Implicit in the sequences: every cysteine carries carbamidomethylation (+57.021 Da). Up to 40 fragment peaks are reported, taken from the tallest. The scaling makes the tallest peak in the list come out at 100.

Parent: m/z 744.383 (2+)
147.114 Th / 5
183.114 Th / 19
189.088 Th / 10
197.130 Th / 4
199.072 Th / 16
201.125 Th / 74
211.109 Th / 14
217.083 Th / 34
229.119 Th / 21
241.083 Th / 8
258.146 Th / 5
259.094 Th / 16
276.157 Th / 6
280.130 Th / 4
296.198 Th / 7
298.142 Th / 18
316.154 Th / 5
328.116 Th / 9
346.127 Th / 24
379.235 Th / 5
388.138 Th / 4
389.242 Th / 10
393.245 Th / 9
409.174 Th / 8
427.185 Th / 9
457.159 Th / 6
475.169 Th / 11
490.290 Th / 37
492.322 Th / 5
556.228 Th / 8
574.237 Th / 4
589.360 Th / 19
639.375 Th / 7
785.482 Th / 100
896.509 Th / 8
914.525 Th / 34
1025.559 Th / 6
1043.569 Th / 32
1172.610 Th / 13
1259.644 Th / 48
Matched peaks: 147.114 y1, 276.157 y2, 389.242 y3, 490.290 y4, 589.360 y5, 785.482 y7, 393.245 y7++, 914.525 y8, 1043.569 y9, 1172.610 y10, 1259.644 y11, 229.119 b2, 316.154 b3, 574.237 b5, 258.146 y2-H2O, 896.509 y8-H2O, 1025.559 y9-H2O, 211.109 b2-H2O, 298.142 b3-H2O, 427.185 b4-H2O, 556.228 b5-H2O, 201.125 a2, 189.088 internal SE-CO, 197.130 internal PV, 199.072 internal SE-H2O, 217.083 internal SE, 241.083 internal EE-H2O, 259.094 internal EE, 296.198 internal PVV, 328.116 internal SEE-H2O, 346.127 internal SEE, 388.138 internal EEQ(deam), 475.169 internal SEEQ(deam), 639.375 internal PVVTLE
Best candidate: EVSEEQ(deam)PVVTLEK
Certainty: 99%
Molecular formula: C64H106N14O26
Share of listed intensity explained: 93%
Source protein: Nuclear autoantigenic sperm protein (NASP, P49321)
Residues: 276-288
Species: Homo sapiens
Order not fixed by the main ion series: E1-V2, P7-V8

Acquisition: Material from Homo sapiens was analysed. Cleaved with trypsin. Fragmentation technique: HCD.